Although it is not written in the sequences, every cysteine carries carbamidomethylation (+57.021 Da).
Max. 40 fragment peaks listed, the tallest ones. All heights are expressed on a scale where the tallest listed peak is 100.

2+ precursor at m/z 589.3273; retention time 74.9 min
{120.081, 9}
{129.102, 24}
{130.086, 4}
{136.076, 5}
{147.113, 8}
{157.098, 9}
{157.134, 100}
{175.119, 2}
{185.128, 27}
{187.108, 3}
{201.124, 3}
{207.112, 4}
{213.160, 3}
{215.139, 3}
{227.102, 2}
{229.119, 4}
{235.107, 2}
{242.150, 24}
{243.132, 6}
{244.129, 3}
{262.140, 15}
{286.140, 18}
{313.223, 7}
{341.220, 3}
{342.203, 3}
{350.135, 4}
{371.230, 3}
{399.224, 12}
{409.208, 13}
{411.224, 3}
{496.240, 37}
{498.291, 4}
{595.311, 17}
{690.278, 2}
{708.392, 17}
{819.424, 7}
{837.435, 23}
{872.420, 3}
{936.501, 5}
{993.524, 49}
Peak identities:
147.113	y1 +K
262.140	y2 +D
409.208	y3 +F
496.240	y4 +S
595.311	y5 +V
708.392	y6 +L
837.435	y7 +E
936.501	y8 +V
993.524	y9 +G
185.128	b2 +AI
242.150	b3 +G
341.220	b4 +V
129.102	y1-H2O
130.086	y1-NH3
244.129	y2-H2O
819.424	y7-H2O
157.134	a2
313.223	a4
157.098	GV internal
187.108	VS internal
201.124	VE-CO internal
207.112	SF-CO internal
213.160	LV internal
215.139	EL-CO internal
229.119	VE internal
235.107	SF internal
243.132	EL internal
286.140	GVE internal
342.203	VEL internal
350.135	SFD internal
399.224	IGVE internal
120.081	imm F
ID: AIGVELVSFDK, probability 99%
Mods: none
Calculated monoisotopic mass: 1176.6390 Da
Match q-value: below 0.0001
Protein match: D-3-phosphoglycerate dehydrogenase (LOC101254848, A0A3Q7IFP1)
Position in protein: 233-243
Species: Solanum lycopersicum
Measured neutral mass: 1176.640 Da

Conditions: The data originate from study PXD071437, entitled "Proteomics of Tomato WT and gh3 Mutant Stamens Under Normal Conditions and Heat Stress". The sample is from Solanum lycopersicum. The proteins had been digested by trypsin. Instrument of acquisition: Q Exactive.